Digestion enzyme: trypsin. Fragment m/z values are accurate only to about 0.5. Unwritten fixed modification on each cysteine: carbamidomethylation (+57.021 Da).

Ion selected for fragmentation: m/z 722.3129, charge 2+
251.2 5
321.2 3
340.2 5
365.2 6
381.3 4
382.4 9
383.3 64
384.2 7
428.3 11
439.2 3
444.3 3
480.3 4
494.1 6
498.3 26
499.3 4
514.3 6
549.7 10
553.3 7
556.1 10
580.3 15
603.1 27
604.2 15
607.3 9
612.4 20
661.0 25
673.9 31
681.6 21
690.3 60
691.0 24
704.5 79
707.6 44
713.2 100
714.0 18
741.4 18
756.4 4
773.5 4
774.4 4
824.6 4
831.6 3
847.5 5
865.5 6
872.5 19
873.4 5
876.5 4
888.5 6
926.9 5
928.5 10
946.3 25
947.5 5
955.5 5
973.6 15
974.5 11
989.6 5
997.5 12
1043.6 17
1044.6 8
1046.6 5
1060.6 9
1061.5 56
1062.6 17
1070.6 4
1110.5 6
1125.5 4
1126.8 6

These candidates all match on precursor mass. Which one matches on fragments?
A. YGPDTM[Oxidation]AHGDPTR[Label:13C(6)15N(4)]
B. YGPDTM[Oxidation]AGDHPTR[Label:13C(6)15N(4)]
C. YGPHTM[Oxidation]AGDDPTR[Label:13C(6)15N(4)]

Candidate C.

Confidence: 0.95
Peak assignments:
ion	m/z
precursor-H2O²⁺	713.2
y3	383.3
b10	1061.5
y4	498.3
b9	946.3
y11²⁺	612.4
y7	741.4
b10 isotope	1062.6
b5	556.1
b9-H2O	928.5
y3 isotope	384.2
y8	888.5
y3-H2O	365.2
y9	989.6
b9 isotope	947.5
b7-H2O	756.4
y4-H2O	480.3
y4 isotope	499.3